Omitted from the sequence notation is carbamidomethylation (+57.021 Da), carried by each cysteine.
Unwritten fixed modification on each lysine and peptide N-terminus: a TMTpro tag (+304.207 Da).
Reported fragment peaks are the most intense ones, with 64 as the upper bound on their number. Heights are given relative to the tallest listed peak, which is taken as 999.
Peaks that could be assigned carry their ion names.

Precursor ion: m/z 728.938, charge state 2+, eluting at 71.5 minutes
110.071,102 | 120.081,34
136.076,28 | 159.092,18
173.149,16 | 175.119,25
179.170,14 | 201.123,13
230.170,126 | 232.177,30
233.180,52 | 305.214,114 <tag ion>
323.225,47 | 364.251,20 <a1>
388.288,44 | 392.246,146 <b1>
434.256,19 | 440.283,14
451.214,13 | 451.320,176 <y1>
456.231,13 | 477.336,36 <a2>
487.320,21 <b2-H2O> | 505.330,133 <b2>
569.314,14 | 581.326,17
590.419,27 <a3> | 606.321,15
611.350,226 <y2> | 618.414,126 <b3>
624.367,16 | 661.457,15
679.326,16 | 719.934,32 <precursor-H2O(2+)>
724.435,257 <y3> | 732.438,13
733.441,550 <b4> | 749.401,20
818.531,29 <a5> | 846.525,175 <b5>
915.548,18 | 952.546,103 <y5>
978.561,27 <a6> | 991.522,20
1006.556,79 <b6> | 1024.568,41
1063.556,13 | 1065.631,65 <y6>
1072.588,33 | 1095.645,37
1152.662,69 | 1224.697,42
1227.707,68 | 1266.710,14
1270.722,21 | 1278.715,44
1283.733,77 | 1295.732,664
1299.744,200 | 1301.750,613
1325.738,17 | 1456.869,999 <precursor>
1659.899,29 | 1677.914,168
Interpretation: SLLDICK
Confidence: 90%
Lower-ranked matches: SLLDLCK (5%)
The I/L forms fit the peaks equally well.
Modified residues: only the fixed ones
Theoretical neutral mass: 1455.8616 Da
Bonds covered: 6 of 6
Order not fixed by the main ion series: none

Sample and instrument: The analysed material came from Rattus norvegicus. Sample details: material: hippocampus; time: young adult (8 weeks old at start); tmt mix: ethanol gavage and water gavage rats; fraction: 13. The protein sample was treated with trypsin for digestion. The instrument used was Q Exactive HF.